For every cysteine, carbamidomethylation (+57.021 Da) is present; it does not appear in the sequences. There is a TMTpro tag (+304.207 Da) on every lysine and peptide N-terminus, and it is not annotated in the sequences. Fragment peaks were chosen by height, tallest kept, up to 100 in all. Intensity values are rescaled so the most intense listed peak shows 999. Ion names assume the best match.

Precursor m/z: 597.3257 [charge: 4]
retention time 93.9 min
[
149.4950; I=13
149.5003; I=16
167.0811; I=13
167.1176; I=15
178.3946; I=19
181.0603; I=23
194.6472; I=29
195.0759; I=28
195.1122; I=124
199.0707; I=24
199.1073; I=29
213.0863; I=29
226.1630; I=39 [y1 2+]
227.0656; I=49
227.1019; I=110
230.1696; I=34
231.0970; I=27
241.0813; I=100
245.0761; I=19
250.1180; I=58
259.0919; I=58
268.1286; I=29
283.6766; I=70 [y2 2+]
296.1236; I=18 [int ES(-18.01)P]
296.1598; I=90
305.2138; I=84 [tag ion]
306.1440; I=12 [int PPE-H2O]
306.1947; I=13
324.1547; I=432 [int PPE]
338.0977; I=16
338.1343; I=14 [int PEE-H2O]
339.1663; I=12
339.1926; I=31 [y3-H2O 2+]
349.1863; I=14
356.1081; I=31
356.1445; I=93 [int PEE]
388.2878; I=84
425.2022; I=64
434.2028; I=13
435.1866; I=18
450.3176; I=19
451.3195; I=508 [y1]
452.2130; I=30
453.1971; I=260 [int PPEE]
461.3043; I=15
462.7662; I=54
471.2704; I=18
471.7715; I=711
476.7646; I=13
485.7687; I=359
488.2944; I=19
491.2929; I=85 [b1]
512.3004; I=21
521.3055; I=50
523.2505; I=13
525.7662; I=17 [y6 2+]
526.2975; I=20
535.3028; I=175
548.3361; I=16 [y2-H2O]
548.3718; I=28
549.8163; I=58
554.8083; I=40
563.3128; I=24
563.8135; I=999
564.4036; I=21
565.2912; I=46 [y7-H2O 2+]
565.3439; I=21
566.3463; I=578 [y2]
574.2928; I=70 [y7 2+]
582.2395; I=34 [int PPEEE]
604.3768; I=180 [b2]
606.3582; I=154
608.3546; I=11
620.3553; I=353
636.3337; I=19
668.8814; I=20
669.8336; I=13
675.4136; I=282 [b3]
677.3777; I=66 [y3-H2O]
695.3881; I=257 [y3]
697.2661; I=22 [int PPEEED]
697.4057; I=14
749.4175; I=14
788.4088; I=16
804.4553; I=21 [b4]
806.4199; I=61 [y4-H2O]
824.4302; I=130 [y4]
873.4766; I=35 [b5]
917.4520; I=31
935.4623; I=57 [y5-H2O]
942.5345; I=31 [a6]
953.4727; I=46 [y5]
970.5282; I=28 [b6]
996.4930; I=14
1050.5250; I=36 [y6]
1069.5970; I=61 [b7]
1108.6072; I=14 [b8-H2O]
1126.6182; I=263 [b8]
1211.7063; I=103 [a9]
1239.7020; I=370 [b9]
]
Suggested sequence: WLAES(-18.01)PVGLPPEEEDK
Estimated confidence: 0.85
Competing matches: other (0.15)
Mods: dehydration on S5
Theoretical neutral mass: 2385.2713 Da
Mass error: +1.0 ppm
Cleavages seen: 15 of 15
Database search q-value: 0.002

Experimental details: Biological source: Homo sapiens. The study examines the dependency of acute leukemia cells on noncanonical PI3Kγ signaling, including PAK1 as a substrate, and the effects of the PI3Kγ inhibitor eganelisib. These runs are two injections of one TMTpro-18plex multiplexed phosphopeptide-enriched sample, so the conditions are mixed within each run. The sample: extract: phosphopeptide enrichment (Fe-NTA). Enzymatic digestion was performed using trypsin. For these measurements the instrument was Orbitrap Fusion Lumos and fragmentation was done by HCD.